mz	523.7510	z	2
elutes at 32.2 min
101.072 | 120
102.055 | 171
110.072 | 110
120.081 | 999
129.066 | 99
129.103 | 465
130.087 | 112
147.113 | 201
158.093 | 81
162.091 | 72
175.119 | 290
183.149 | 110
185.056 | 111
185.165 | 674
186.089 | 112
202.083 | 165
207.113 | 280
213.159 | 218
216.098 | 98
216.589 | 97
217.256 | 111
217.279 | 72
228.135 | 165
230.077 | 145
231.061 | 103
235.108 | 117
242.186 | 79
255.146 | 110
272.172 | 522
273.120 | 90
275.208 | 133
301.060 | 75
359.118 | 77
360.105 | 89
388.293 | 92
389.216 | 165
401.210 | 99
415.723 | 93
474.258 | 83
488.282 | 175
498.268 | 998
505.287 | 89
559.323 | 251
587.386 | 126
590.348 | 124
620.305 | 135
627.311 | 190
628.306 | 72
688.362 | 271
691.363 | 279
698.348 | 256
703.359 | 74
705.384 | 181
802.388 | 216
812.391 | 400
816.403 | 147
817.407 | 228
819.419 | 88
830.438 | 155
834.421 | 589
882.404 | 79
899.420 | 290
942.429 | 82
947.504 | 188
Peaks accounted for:
m/z 175.119: y1 +R
m/z 272.172: y2 +P
m/z 498.268: y4 +PE
m/z 627.311: y5 +E
m/z 698.348: y6 +A
m/z 812.391: y7 +N
m/z 899.420: y8 +S
m/z 235.108: b2 +FS
m/z 158.093: y1-NH3
m/z 255.146: y2-NH3
m/z 882.404: y8-NH3
m/z 207.113: a2
m/z 273.120: int SNA
m/z 102.055: immonium E
m/z 120.081: immonium F
First choice: FSNAEPEPR
Estimated confidence: secure
Mods: none
Chemical formula: C45H67N13O16
Precursor error: +4.4 ppm
Matched intensity: 38%
Cleavages seen: 7 of 8
Source protein: Septin-8 (SEPTIN8, Q92599)
Protein's organism: Homo sapiens
Observed mass: 1045.487 Da
Residues the ladder does not order: P6-E7
Further peaks fit a co-eluting peptide: VLEDSDLKK (2+, m/z 523.79): y1 147.113, b2 213.159, y2 275.208, y3 388.293, y5 590.348, y6 705.384, y7 834.421, y8 947.504

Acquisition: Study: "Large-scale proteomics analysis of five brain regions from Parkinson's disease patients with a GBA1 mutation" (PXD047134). The sample material stems from Homo sapiens. Non-targeted proteomics of post-mortem brain tissue from Parkinson's disease patients with a GBA1 mutation, idiopathic Parkinson's disease patients and matched controls. The study asks how protein levels and pathways differ between these groups across five brain regions. The sample was digested using trypsin. Mass spectrometer Q Exactive HF, fragmentation HCD.